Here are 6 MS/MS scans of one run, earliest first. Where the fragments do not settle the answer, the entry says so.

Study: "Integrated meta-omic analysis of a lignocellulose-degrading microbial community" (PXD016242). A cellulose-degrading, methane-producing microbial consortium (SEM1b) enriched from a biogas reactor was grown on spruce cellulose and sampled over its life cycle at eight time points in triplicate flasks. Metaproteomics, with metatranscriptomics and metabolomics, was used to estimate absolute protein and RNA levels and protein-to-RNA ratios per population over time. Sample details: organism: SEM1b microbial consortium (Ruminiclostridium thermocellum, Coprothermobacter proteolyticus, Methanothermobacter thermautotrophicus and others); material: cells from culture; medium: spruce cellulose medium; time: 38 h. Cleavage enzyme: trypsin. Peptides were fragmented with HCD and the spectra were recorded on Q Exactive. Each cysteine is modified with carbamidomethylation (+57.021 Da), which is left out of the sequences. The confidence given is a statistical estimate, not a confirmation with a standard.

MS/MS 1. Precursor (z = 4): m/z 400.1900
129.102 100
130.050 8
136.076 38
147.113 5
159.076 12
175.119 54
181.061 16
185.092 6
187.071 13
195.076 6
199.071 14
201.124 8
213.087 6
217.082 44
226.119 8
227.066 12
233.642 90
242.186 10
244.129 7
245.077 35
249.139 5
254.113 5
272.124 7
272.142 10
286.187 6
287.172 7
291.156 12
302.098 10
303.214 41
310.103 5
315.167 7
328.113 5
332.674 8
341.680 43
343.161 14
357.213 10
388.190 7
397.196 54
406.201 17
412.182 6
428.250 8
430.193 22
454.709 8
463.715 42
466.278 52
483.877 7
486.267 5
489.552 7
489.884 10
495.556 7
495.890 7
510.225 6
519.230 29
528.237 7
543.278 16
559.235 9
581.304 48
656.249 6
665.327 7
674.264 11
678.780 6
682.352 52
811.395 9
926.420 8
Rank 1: LKDADEDETDYKR - very high
Modifications: none
Formula: C66H104N18O28
Peaks accounted for:
175.119  y1+
303.214  y2+
466.278  y3+
233.642  y3++
581.304  y4+
291.156  y4++
682.352  y5+
341.680  y5++
811.395  y6+
406.201  y6++
926.420  y7+
463.715  y7++
528.237  y8++
678.780  y11++
495.556  y12+++
242.186  b2+
357.213  b3+
428.250  b4+
543.278  b5+
272.142  b5++
286.187  y2-NH3+
665.327  y5-NH3+
332.674  y5-H2O++
397.196  y6-H2O++
454.709  y7-H2O++
519.230  y8-H2O++
159.076  internal DA-CO
187.071  internal DA
199.071  internal TD-H2O
217.082  internal TD
227.066  internal DE-H2O
244.129  internal KD
245.077  internal DE
302.098  internal DAD
315.167  internal KDA
430.193  internal KDAD
136.076  immonium Y
495.890  y12+++ isotope

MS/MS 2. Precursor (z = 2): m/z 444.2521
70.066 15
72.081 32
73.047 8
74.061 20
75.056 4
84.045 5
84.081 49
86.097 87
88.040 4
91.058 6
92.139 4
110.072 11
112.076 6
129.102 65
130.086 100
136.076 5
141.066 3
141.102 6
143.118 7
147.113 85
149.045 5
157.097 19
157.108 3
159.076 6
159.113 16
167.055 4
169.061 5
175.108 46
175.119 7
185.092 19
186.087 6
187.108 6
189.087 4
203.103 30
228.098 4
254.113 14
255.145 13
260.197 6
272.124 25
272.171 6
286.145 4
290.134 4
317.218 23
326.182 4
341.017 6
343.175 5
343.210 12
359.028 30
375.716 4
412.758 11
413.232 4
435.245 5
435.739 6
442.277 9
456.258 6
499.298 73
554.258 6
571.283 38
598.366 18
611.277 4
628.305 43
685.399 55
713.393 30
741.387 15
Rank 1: RGELDGIK - very high
Modifications: none
Formula: C37H66N12O13
Peaks accounted for:
147.113  y1+
260.197  y2+
317.218  y3+
343.175  b3+
456.258  b4+
571.283  b5+
286.145  b5++
628.305  b6+
741.387  b7+
129.102  y1-H2O+
130.086  y1-NH3+
554.258  b5-NH3+
611.277  b6-NH3+
713.393  a7+
435.245  precursor-H2O++
435.739  precursor-NH3++
84.045  immonium E-H2O
84.081  immonium K-NH3
86.097  immonium L/I
88.040  immonium D

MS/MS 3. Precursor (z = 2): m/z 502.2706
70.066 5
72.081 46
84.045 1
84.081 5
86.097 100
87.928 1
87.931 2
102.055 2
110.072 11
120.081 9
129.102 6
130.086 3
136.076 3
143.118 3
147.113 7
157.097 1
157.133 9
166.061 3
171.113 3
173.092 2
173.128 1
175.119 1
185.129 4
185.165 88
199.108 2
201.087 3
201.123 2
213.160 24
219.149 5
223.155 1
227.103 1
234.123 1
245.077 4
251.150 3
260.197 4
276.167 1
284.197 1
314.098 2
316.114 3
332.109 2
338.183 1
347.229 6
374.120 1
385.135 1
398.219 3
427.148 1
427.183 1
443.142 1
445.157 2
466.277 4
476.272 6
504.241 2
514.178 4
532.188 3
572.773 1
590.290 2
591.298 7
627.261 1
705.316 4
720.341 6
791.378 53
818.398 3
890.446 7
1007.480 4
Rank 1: LVAEDESIK - very high
Modifications: none
Formula: C43H74N10O17
Peaks accounted for:
147.113  y1+
260.197  y2+
347.229  y3+
476.272  y4+
591.298  y5+
720.341  y6+
791.378  y7+
890.446  y8+
213.160  b2+
284.197  b3+
129.102  y1-H2O+
130.086  y1-NH3+
185.165  a2+
143.118  internal VA-CO
171.113  internal VA
173.092  internal AE-CO
173.128  internal SI-CO
201.087  internal AE
201.123  internal SI
245.077  internal ED
314.098  internal DES-H2O
316.114  internal AED
332.109  internal DES
374.120  internal EDE
445.157  internal AEDE
72.081  immonium V
84.045  immonium E-H2O
84.081  immonium K-NH3
86.097  immonium L/I
102.055  immonium E

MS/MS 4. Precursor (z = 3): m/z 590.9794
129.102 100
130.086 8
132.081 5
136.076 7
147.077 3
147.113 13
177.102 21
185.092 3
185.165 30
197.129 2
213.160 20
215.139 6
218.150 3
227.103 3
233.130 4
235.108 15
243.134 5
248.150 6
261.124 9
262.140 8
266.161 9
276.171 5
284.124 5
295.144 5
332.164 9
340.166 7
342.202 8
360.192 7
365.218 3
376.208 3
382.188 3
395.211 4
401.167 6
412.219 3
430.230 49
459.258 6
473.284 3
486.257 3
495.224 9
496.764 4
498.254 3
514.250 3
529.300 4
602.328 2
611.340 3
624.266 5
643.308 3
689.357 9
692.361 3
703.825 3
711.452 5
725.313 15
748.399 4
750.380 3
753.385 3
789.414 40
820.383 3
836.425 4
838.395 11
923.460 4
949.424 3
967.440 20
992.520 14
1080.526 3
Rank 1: HKPSSELPFHLSTYK - high
Modifications: none
Formula: C82H123N21O23
Peaks accounted for:
147.113  y1+
498.254  y4+
611.340  y5+
748.399  y6+
992.520  y8+
496.764  y8++
753.385  y13++
266.161  b2+
129.102  y1-H2O+
130.086  y1-NH3+
147.077  y2-NH3++
248.150  b2-H2O+
136.076  immonium Y

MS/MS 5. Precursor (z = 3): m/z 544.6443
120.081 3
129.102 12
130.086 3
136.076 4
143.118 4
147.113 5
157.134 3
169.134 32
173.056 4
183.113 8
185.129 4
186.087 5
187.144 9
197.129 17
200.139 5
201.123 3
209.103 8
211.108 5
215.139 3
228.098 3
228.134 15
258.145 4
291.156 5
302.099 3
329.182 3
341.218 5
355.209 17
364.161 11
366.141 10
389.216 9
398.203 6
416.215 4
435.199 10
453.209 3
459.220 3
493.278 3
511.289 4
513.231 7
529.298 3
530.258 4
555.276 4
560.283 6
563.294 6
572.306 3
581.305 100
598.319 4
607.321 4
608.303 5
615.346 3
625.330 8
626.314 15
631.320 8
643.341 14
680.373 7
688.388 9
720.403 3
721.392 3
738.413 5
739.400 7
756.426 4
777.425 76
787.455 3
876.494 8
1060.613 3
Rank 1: LNSTGVAVIPVPEHAK - moderate; alternatively LNSTGVAIVPVPEHAK - very low
The order of two neighbouring residues is in doubt.
Peaks accounted for, assuming the first:
147.113  y1+
355.209  y3+
581.305  y5+
291.156  y5++
680.373  y6+
777.425  y7+
389.216  y7++
1060.613  y10+
228.134  b2+
416.215  b4+
572.306  b6+
643.341  b7+
129.102  y1-H2O+
130.086  y1-NH3+
201.123  y2-NH3+
563.294  y5-H2O+
211.108  b2-NH3+
398.203  b4-H2O+
555.276  b6-NH3+
625.330  b7-H2O+
626.314  b7-NH3+
200.139  a2+
615.346  a7+
169.134  internal PV-CO
197.129  internal PV
209.103  internal HA
258.145  internal TGV
329.182  internal TGVA
364.161  internal PEH
435.199  internal PEHA
560.283  internal PVPEH
631.320  internal PVPEHA

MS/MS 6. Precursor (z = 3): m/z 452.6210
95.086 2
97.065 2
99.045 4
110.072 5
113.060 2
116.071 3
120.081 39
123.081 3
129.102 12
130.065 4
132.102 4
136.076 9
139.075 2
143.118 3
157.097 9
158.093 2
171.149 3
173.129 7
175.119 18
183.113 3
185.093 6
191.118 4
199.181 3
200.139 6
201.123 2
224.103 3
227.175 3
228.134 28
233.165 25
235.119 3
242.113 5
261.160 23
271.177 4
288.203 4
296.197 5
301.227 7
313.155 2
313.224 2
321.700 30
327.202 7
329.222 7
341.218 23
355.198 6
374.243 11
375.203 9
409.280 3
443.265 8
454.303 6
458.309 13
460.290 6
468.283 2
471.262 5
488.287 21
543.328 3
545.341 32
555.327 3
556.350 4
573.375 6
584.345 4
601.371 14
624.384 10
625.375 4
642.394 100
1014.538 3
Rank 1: FILNLLPSGILR - very high
Modifications: none
Formula: C65H110N16O15
Peaks accounted for:
175.119  y1+
288.203  y2+
458.309  y4+
545.341  y5+
642.394  y6+
321.700  y6++
261.160  b2+
374.243  b3+
488.287  b4+
601.371  b5+
158.093  y1-NH3+
271.177  y2-NH3+
624.384  y6-H2O+
471.262  b4-NH3+
584.345  b5-NH3+
233.165  a2+
460.290  a4+
573.375  a5+
157.097  internal PS-CO
185.093  internal PS
199.181  internal IL-CO
200.139  internal LN-CO
224.103  internal PSG-H2O
227.175  internal IL
228.134  internal LN
242.113  internal PSG
341.218  internal ILN
355.198  internal LPSG
454.303  internal ILNL
468.283  internal PSGIL
120.081  immonium F